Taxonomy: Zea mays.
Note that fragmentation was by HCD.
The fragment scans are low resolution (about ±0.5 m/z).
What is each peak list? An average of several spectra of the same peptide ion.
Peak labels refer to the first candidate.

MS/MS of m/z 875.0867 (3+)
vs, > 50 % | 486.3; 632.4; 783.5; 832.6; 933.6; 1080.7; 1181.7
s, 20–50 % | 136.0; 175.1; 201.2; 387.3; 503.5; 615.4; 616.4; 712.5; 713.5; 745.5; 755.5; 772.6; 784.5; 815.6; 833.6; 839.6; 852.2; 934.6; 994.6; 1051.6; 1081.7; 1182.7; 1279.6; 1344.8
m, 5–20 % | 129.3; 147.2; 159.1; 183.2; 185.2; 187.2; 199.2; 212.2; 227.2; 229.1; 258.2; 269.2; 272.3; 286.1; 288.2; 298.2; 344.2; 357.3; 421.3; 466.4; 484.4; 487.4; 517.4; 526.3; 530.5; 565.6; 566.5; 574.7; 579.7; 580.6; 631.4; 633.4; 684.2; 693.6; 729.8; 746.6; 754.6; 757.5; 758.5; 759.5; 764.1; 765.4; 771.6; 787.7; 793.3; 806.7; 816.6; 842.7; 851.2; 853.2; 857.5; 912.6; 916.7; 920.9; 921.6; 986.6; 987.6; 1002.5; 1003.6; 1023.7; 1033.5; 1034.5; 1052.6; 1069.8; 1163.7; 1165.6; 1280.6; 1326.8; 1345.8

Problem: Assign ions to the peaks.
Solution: [(175.1, "y1"), (288.2, "y2"), (503.5, "y4"), (632.4, "y5"), (745.5, "y6"), (832.6, "y7"), (933.6, "y8"), (1080.7, "y9"), (1181.7, "y10"), (1344.8, "y11"), (815.6, "y14++"), (1069.8, "y19++"), (272.3, "b2"), (387.3, "b3"), (486.3, "b4"), (712.5, "b6"), (783.5, "b7"), (994.6, "b9"), (1051.6, "b10"), (1279.6, "b12"), (772.6, "b14++"), (615.4, "y5-NH3"), (1163.7, "y10-H2O"), (1033.5, "b10-H2O"), (129.3, "a1"), (755.5, "a7"), (136.0, "imm(Y)"), (487.4, "b4 isotope"), (633.4, "y5 isotope"), (713.5, "b6 isotope"), (746.6, "y6 isotope"), (784.5, "b7 isotope"), (833.6, "y7 isotope"), (934.6, "y8 isotope"), (1052.6, "b10 isotope"), (1081.7, "y9 isotope"), (1182.7, "y10 isotope"), (1280.6, "b12 isotope"), (1345.8, "y11 isotope")]

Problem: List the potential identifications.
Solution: {"RDDVPEAPNGPMYTFTSIESQIR": "99%"}

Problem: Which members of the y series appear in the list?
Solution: y1, y2, y4, y5, y6, y7, y8, y9, y10, y11, y14 and y19.

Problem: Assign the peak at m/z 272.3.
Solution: The signal at m/z 272.3 corresponds to b2, namely the first 2 residues (RD), charge 1+.